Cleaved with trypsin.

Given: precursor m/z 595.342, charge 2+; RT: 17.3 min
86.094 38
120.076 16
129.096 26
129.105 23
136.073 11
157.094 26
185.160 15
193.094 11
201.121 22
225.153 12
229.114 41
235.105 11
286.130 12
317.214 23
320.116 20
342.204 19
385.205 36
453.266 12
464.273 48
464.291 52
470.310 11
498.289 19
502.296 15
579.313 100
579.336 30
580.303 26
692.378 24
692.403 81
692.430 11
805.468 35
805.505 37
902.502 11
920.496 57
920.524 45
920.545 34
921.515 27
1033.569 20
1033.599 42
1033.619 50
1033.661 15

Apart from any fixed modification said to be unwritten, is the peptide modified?
Yes. Modification list: deamidation on N7.

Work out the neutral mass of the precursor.
Subtract 1.00728 from the m/z and multiply the result by 2: 1188.669 Da.

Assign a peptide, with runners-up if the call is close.
1. GVLDLLN[Deamidated]FGLK: 99%

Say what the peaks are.
- 317.214: y3
- 464.291: y4
- 579.313: y5
- 692.403: y6
- 805.468: y7
- 920.496: y8
- 1033.599: y9
- 157.094: b2
- 385.205: b4
- 498.289: b5
- 902.502: y8-H2O
- 86.094: imm(L/I)

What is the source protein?
Polyisoprenoid-binding protein (DD751_01905, A0A1V3AAV3, Helicobacter pylori), residues 142 to 152; it is shared, with other genes numbering 21.

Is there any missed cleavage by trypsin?
None were missed.

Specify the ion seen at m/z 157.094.
The ion at m/z 157.094 is b2, corresponding to the first 2 residues (GV), charge 1+.

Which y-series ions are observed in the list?
y3, y4, y5, y6, y7, y8 and y9.